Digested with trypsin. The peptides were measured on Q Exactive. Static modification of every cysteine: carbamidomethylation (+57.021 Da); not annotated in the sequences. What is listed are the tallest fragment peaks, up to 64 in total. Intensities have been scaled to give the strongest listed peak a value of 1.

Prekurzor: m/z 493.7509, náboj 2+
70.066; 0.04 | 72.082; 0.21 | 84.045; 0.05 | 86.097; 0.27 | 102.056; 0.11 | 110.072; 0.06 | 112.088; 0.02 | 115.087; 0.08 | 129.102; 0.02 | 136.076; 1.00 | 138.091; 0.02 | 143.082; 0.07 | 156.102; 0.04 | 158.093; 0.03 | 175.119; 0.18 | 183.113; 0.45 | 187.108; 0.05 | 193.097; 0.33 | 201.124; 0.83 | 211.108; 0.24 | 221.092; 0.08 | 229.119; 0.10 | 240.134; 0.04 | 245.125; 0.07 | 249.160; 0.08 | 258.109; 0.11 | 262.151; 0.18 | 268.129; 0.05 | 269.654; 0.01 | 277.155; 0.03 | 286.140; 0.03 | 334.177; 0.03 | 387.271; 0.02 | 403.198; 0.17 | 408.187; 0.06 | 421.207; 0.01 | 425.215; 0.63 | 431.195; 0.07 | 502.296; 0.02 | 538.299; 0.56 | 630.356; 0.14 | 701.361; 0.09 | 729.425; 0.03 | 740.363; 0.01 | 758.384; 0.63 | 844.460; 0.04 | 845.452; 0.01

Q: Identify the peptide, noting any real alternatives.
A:
#1 EVGYIYSR: high, 99%

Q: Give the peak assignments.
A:
V immonium 72.082
E-H2O immonium 84.045
L/I immonium 86.097
a1 102.056
R-NH3 immonium 112.088
Y immonium 136.076
y1-NH3 158.093
y1 175.119
int. GY-CO 193.097
a2 201.124
b2-H2O 211.108
int. GY 221.092
b2 229.119
y2-NH3 245.125
int. YI-CO 249.160
y2 262.151
b3-H2O 268.129
y4 2+ 269.654
int. YI 277.155
b3 286.140
int. GYI 334.177
y3-NH3 408.187
y3 425.215
b4-H2O 431.195
y4 538.299
y5 701.361
y6 758.384

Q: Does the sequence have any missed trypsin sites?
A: Zero.